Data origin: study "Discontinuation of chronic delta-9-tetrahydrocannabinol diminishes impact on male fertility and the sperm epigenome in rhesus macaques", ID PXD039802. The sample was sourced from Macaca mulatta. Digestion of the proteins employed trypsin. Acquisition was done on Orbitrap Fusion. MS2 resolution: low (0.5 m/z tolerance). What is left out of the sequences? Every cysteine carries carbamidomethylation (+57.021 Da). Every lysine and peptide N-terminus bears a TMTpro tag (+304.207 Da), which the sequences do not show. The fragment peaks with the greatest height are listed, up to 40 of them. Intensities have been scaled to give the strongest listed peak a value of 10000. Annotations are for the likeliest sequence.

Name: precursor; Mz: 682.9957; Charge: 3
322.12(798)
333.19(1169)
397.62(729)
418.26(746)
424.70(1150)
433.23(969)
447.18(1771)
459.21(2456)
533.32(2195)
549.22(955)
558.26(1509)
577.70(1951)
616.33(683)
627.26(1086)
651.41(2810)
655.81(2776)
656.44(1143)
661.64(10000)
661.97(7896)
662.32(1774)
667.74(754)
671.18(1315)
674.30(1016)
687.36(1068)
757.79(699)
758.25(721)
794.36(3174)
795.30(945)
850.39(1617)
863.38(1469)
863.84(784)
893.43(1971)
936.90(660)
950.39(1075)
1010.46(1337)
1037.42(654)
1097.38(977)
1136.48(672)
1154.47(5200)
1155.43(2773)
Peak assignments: y2 (322.12), b4^2 (397.62), b1 (418.26), b5^2 (447.18), y3 (459.21), b2 (533.32), y8^2 (549.22), y4 (558.26), y9^2 (577.70), y10^2 (627.26), b3-H2O (662.32), y5 (687.36), y12^2 (758.25), b4 (794.36), b4 iso1 (795.30), y6 (850.39), b12^2 (863.38), b5 (893.43), b13^2 (936.90), b6 (950.39), y7 (1010.46), b7 (1037.42), y8 (1097.38), y9-H2O (1136.48), y9 (1154.47), y9 iso1 (1155.43)
Rank 1: LDM[Oxidation]NVGSCYEVHFR
Estimated probability: 99%
Competing matches: nothing close
Formula: C82[13C]7H136N22[15N]2O27S2; Calculated mass: 2045.9624 Da; Bonds covered: 12 of 13; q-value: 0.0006; Residues whose order the peaks leave open: M3-N4